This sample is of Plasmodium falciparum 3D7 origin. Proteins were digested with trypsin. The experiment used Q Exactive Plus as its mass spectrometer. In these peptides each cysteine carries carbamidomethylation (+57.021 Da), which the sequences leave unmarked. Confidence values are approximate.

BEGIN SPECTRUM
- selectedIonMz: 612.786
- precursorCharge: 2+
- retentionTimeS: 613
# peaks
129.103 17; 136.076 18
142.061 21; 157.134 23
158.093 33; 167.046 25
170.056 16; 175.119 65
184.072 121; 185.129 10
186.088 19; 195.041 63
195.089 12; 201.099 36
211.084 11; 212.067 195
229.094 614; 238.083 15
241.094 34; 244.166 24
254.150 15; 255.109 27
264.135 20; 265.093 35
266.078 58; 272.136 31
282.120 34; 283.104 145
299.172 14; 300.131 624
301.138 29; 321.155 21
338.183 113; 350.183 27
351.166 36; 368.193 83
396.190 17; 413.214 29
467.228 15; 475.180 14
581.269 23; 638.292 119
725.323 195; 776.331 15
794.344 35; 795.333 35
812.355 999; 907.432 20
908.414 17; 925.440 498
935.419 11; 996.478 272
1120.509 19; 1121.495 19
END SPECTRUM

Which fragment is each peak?
812.355,y7
300.131,b3
229.094,b2
925.440,y8
996.478,y9
212.067,b2-NH3
725.323,y6
283.104,b3-NH3
638.292,y5
338.183,y2
175.119,y1
201.099,a2
795.333,y7-NH3
794.344,y7-H2O
282.120,b3-H2O
158.093,y1-NH3
272.136,a3
413.214,b4
157.134,internal AI-CO
581.269,y4
321.155,y2-NH3
907.432,y8-H2O
186.088,internal NA
136.076,imm Y
396.190,b4-NH3
908.414,y8-NH3
467.228,y3
299.172,internal NAI
211.084,b2-H2O
185.129,internal AI

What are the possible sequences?
NNAISSGNEYR, 99%

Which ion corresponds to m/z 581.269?
Peak at m/z 581.269, assigned y4: the last 4 residues (NEYR), charge 1+.

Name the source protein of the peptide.
Secreted ookinete protein, putative (PF3D7_0513700, A0A5K1K8W5), residues 309 to 319.